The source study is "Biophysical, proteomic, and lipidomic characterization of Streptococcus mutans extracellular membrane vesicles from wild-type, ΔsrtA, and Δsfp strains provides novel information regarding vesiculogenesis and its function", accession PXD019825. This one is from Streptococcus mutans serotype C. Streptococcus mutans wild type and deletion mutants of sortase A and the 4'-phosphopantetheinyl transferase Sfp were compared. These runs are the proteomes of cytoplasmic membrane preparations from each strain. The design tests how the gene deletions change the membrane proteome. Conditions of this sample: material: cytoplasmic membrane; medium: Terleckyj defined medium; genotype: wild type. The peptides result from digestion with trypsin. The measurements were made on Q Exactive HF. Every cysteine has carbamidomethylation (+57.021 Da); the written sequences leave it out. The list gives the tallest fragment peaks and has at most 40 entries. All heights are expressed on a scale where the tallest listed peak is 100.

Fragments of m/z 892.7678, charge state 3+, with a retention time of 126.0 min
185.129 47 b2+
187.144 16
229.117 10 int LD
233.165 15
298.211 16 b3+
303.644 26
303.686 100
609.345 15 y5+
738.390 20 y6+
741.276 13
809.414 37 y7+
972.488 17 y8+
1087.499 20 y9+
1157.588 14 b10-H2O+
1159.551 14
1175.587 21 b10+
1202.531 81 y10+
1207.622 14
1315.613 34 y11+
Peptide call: LALFEEKNETWLDDYAEFMAIK (fairly high, 90%)
Modified residues: none
Elemental formula: C124H182N26O38S
Calculated mass: 2675.2829 Da
Error: -0.5 ppm
Cleavages seen: 10 of 21
Protein match: 4-alpha-glucanotransferase (malQ, Q8DT30)
Position in protein: 129-150
Taxon: Streptococcus mutans
Neutral mass: 2675.282 Da
Order not shown by the fragments: L1-A2, F4-T10, F18-K22